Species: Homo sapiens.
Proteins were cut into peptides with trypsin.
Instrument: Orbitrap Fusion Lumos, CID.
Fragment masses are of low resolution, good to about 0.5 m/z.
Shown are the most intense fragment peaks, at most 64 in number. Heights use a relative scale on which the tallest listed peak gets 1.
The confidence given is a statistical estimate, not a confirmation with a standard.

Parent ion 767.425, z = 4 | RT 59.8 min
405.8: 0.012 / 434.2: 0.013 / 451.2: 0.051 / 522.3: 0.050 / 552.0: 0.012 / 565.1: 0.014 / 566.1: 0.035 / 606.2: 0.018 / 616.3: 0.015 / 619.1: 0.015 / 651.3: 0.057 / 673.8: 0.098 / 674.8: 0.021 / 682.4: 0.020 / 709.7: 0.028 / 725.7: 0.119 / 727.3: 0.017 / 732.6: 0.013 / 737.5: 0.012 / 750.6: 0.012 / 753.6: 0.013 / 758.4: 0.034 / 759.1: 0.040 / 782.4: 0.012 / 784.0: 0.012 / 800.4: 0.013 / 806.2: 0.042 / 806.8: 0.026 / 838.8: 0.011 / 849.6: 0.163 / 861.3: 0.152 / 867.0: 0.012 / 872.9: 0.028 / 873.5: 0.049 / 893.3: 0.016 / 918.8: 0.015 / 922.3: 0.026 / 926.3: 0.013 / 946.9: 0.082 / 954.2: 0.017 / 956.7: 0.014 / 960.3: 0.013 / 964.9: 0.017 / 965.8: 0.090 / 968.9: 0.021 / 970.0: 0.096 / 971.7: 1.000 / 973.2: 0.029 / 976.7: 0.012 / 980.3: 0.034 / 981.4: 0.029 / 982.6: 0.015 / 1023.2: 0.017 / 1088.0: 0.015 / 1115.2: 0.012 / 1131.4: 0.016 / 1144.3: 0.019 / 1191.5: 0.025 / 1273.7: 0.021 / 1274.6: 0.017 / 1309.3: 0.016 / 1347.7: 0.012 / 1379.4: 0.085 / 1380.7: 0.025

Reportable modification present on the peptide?
Yes. To be listed: a TMTpro tag on the N-terminus, a TMTpro tag on K2 and a TMTpro tag on K18.

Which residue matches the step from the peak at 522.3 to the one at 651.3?
Spacing 129.0 -> glutamate (E), residue mass 129.0.

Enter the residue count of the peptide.
Length: 18 residues.

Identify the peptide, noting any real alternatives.
1) (+304.21)-TK(+304.21)YETDAIQRTEELEEAK(+304.21) (prob. 99%)

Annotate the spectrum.
451.2 -> y1; 522.3 -> y2; 651.3 -> y3; 861.3 -> y12²⁺; 968.9 -> y14²⁺; 566.1 -> b4²⁺; 673.8 -> b6²⁺; 709.7 -> b7²⁺; 725.7 -> b13³⁺; 806.2 -> b15³⁺; 849.6 -> b16³⁺; 872.9 -> b17³⁺

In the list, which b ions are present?
b4, b6, b7, b13, b15, b16 and b17.

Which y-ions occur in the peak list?
y1, y2, y3, y12 and y14.

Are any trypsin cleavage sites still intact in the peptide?
The enzyme failed to cut after K2 and R10, giving a count of 2.

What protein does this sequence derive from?
Myosin-2 (MYH2, Q9UKX2), residues 1379 to 1396; the same sequence is also encoded elsewhere (other genes: 7).